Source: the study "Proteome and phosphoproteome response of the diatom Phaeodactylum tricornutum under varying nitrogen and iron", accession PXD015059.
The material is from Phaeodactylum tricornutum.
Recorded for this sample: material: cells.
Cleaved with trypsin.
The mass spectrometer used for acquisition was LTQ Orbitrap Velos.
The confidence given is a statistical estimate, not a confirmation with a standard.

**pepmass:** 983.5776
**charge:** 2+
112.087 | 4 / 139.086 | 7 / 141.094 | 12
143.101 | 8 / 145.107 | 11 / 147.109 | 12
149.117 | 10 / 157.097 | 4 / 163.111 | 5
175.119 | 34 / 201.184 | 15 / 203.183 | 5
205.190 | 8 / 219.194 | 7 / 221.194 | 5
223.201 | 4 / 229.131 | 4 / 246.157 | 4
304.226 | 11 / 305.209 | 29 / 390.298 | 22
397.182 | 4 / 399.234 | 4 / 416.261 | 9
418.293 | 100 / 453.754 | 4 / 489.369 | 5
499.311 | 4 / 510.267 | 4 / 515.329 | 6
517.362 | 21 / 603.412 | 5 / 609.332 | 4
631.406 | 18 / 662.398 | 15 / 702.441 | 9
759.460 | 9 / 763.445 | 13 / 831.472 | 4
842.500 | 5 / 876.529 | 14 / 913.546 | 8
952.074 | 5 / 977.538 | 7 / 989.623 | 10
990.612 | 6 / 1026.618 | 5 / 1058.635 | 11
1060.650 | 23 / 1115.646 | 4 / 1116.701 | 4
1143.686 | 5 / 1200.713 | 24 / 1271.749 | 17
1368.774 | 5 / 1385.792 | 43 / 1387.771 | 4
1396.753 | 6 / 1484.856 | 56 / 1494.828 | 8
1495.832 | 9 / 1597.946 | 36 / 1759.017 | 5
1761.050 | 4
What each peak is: {"175.119": "y1 +R", "246.157": "y2 +A", "416.261": "y4 +GL", "515.329": "y5 +V", "662.398": "y6 +F", "763.445": "y7 +T", "876.529": "y8 +I", "989.623": "y9 +I", "1060.650": "y10 +A", "418.293": "b1 +(itraq8)-I", "517.362": "b2 +V", "631.406": "b3 +N", "702.441": "b4 +A", "759.460": "b5 +G", "977.538": "b7 +M(ox)A", "229.131": "y2-NH3", "399.234": "y4-NH3", "1143.686": "y11-CH4SO", "1200.713": "y12-CH4SO", "1271.749": "y13-CH4SO", "1385.792": "y14-CH4SO", "1484.856": "y15-CH4SO", "842.500": "b6-CH4SO", "913.546": "b7-CH4SO", "1026.618": "b8-CH4SO", "390.298": "a1", "489.369": "a2", "603.412": "a3", "157.097": "VG internal", "112.087": "imm(R-NH3)"}
Candidate sequences:
- (itraq8)-IVNAGM(ox)AIITFVGLAR (prob. 0.99)
Error: +0.9 ppm; Share of listed intensity explained: 64%; Bonds covered: 14 of 15; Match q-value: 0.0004; Protein: Succinate dehydrogenase [ubiquinone] cytochrome b small subunit (PTTT1_LOCUS25552, A0A8J9T6V0)